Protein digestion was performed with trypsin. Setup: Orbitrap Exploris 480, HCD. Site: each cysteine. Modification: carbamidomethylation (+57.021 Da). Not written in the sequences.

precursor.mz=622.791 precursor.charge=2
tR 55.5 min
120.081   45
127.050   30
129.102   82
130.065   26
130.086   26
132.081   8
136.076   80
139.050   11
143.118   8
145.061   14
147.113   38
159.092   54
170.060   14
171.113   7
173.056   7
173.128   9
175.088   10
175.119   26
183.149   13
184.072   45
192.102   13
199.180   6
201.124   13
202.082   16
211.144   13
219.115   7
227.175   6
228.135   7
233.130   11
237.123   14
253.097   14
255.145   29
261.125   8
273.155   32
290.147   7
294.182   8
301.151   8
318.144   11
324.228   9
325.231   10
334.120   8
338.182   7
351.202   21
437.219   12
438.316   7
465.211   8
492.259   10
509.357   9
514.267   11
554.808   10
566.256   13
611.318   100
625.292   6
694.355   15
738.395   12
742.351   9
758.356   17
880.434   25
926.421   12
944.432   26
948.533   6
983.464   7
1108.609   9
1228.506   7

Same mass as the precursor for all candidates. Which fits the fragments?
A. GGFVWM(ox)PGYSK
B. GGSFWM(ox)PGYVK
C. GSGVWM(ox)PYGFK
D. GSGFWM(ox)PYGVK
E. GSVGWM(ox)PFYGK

Option C, GSGVWM(ox)PYGFK. Matched b and y ions per candidate: 2 for A, 2 for B, 10 for C, 3 for D and 7 for E.

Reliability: 0.99
Peaks accounted for: 120.081 (immonium F); 127.050 (b2-H2O); 129.102 (y1-H2O); 130.086 (y1-NH3); 136.076 (immonium Y); 145.061 (b2); 147.113 (y1); 159.092 (immonium W); 184.072 (b3-H2O); 202.082 (b3); 233.130 (PY-CO internal); 261.125 (PY internal); 273.155 (a4); 294.182 (y2); 301.151 (b4); 318.144 (PYG internal); 334.120 (WM(ox) internal); 351.202 (y3); 465.211 (PYGF internal); 514.267 (y4); 611.318 (y5); 694.355 (y6-CH4SO); 758.356 (y6); 880.434 (y7-CH4SO); 944.432 (y7)